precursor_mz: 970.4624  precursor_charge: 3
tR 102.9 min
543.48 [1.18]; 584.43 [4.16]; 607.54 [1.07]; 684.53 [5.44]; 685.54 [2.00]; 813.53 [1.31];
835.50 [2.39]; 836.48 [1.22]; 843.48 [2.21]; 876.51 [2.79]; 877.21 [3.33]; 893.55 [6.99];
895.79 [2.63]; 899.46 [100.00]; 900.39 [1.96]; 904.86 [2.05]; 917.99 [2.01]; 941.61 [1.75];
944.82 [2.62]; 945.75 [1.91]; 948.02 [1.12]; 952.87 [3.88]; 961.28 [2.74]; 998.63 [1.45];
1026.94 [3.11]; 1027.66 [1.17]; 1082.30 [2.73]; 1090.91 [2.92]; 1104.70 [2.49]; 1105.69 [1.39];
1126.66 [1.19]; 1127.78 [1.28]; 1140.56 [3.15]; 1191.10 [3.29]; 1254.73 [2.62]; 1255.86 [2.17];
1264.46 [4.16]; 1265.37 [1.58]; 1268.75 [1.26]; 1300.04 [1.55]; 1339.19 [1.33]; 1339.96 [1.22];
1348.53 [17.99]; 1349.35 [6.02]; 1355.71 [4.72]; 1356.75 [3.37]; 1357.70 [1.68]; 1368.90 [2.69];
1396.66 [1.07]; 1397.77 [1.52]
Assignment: TLPAFTVQYHPEASPGPEDANHLFDR
Match confidence: fairly high
Chemical formula: C131H189N35O41 | Theoretical neutral mass: 2908.3780 Da | Mass error: -4.3 ppm | Bonds covered: 2 of 25 | Precursor neutral mass: 2908.365 Da | Residues the ladder does not order: T1-L2, P3-H10, P11-R26
Matched peaks:
| m/z | ion |
|---|---|
| 876.51 | y_16^2 |
| 899.46 | y_24^3 |
| 1348.53 | y_24^2 |

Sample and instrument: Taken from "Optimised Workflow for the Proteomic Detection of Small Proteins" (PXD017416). The sample was taken from Bacillus subtilis subsp. subtilis str. 168. The sample: strain: 168 trp+; material: cells; extract: trypsin digest; method: LTQ Orbitrap Elite, CID. enzyme=trypsin. These are CID spectra. Low-resolution MS/MS; allow 0.5 m/z on fragment masses.